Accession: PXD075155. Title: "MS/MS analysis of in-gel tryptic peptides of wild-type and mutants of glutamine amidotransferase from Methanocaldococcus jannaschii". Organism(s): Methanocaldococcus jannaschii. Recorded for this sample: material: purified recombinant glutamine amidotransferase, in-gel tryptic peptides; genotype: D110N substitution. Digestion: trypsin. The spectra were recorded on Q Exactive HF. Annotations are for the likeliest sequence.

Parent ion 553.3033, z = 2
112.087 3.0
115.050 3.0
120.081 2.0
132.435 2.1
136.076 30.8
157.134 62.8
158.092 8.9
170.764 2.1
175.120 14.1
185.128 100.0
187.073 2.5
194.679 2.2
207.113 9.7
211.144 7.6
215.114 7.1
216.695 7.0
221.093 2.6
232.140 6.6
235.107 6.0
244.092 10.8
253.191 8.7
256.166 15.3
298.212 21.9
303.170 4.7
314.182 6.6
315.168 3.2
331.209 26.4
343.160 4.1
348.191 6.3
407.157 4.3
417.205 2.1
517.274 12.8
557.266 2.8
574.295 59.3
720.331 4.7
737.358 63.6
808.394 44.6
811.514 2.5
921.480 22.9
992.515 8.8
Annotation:
mz,ion
175.120,y1 +R
232.140,y2 +G
331.209,y3 +V
517.274,y5 +GE
574.295,y6 +G
737.358,y7 +Y
808.394,y8 +A
921.480,y9 +L
992.515,y10 +A
185.128,b2 +IA
298.212,b3 +L
158.092,y1-NH3
215.114,y2-NH3
314.182,y3-NH3
557.266,y6-NH3
720.331,y7-NH3
157.134,a2
115.050,int. GG
187.073,int. GE
207.113,int. AY-CO
221.093,int. YG
235.107,int. AY
244.092,int. GGE
256.166,int. ALA
343.160,int. GGEV
348.191,int. LAY
407.157,int. YGGE
112.087,immonium R-NH3
136.076,immonium Y
What it could be:
* IALAYGGEVGR [99%]
Modified residues: none
Elemental formula: C49H80N14O15
Share of listed intensity explained: 93%
Backbone bonds with an ion: 9 of 10
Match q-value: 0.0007
Protein match: GMP synthase [glutamine-hydrolyzing] subunit A (guaAA, Q58970)
Protein positions: 82-92
Species: Methanocaldococcus jannaschii
Measured neutral mass: 1104.592 Da
Cleavage: one end was not made by the enzyme
Residues the ladder does not order: G7-E8